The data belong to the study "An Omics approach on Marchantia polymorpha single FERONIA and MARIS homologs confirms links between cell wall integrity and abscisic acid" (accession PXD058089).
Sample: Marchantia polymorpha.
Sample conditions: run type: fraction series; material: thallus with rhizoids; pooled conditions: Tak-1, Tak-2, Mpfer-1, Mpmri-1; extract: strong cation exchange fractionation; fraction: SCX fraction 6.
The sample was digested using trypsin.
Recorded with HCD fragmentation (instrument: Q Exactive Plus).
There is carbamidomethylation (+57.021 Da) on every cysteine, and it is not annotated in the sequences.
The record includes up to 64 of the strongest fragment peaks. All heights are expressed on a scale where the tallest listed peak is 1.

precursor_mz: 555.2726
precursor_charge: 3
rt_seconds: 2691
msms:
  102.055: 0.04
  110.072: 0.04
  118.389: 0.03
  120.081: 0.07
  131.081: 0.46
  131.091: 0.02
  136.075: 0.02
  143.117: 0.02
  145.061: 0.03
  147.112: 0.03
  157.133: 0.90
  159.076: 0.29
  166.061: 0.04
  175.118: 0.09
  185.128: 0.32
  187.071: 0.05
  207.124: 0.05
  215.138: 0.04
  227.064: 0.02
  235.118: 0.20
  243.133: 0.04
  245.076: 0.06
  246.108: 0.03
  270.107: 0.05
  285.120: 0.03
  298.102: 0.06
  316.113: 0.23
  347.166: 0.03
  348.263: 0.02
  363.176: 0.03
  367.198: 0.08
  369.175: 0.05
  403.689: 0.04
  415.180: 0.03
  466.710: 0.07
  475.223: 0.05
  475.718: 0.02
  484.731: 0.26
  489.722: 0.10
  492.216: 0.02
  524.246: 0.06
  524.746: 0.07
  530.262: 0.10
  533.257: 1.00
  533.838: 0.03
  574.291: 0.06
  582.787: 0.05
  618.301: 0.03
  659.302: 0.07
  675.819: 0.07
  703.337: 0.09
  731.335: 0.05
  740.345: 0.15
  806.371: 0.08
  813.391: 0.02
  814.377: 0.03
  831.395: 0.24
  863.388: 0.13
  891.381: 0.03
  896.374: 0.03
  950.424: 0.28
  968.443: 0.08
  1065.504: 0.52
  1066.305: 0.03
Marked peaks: 175.12 (y1); 347.17 (y3); 475.22 (y4); 574.29 (y5); 703.34 (y6); 831.40 (y7); 968.44 (y8); 484.73 (y8++); 1065.50 (y9); 533.26 (y9++); 582.79 (y10++); 618.30 (y11++); 675.82 (y12++); 740.35 (y13++); 185.13 (b2); 813.39 (y7-H2O); 814.38 (y7-NH3); 475.72 (y8-H2O++); 524.25 (y9-H2O++); 524.75 (y9-NH3++); 731.34 (y13-H2O++); 157.13 (a2); 187.07 (int(DA)); 207.12 (int(PH-CO)); 215.14 (int(LE-CO)); 227.06 (int(ED-H2O)); 235.12 (int(PH)); 243.13 (int(LE)); 245.08 (int(ED)); 298.10 (int(EDA-H2O)); 316.11 (int(EDA)); 363.18 (int(PHQ)); 415.18 (int(EDAV)); 492.22 (int(PHQE)); 102.06 (imm E); 110.07 (imm H)
Call: ALEDAVPHQEVQGDR
P(correct): 99%
Alternatives: none
Modified residues: none
Formula: C69H110N22O26
Precursor mass error: -0.1 ppm
Matched intensity: 69%
Cleavages seen: 12 of 14
Organism: Marchantia polymorpha
Probable second peptide in the scan: SASGFEYGYK/2 at m/z 554.75, with 147.11 (y1); 159.08 (b2); 246.11 (b3); 367.20 (y3); 530.26 (y4); 659.30 (y5); 806.37 (y6); 863.39 (y7); 950.42 (y8)